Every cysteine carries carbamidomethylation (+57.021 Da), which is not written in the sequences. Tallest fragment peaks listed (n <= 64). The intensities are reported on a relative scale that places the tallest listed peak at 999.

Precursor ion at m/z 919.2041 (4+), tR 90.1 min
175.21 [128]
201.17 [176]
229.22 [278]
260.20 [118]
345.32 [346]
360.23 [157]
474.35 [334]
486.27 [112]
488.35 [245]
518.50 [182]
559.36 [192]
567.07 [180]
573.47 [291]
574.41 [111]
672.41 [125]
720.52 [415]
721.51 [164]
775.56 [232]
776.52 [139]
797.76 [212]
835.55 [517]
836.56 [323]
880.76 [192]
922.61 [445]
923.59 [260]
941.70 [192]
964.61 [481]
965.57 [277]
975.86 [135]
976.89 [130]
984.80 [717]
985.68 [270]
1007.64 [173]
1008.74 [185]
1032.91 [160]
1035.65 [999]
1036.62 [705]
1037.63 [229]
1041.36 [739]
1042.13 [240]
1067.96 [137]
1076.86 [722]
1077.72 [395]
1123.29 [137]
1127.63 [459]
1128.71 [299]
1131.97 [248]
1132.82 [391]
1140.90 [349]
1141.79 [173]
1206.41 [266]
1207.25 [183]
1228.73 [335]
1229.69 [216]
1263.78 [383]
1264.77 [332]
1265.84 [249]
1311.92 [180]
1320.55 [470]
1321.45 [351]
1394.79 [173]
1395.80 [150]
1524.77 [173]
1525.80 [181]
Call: KIEFEQFLPMMQAISNNKD(-h2o)QATYEDFVEGLR
How sure: 0.60
Other candidates: KIEFEQFLPMMQAISNNKDQAT(-h2o)YEDFVEGLR (confidence 0.15); KIEFEQFLPMMQAIS(-h2o)NNKDQATYEDFVEGLR (confidence 0.10)
Protein: Myosin light chain 1/3, skeletal muscle isoform (MYL1, P05976)
Assignments, taking the likeliest candidate: {"175.21": "y1", "345.32": "y3", "474.35": "y4", "518.50": "b4 or b8^2+", "567.07": "b9^2+", "573.47": "y5", "574.41": "y5 isotope", "720.52": "y6", "721.51": "y6 isotope", "775.56": "b6", "776.52": "b6 isotope", "797.76": "b13^2+", "835.55": "y7", "836.56": "y7 isotope", "880.76": "y23^3+", "922.61": "b7", "923.59": "b7 isotope", "964.61": "y8", "965.57": "y8 isotope", "984.80": "y17^2+", "1007.64": "a8", "1035.65": "b8", "1036.62": "b8 isotope", "1041.36": "y18^2+", "1076.86": "y19^2+", "1127.63": "y9", "1128.71": "y9 isotope", "1132.82": "b9", "1140.90": "y20^2+", "1206.41": "y21^2+", "1228.73": "y10", "1229.69": "y10 isotope", "1263.78": "b10", "1264.77": "b10 isotope", "1320.55": "y23^2+", "1394.79": "b11", "1395.80": "b11 isotope", "1524.77": "y13", "1525.80": "y13 isotope"}

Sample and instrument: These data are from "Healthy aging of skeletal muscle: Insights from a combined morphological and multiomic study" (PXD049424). Organism(s): Homo sapiens. Conditions of this sample: material: skeletal muscle biopsy; clinical group: healthy (no neuromuscular disorder); extract: whole tissue protein lysate, tryptic digest. Enzyme used for proteolysis: trypsin. Run on Orbitrap Fusion Lumos, fragmented with HCD. Fragment m/z values are accurate only to about 0.5.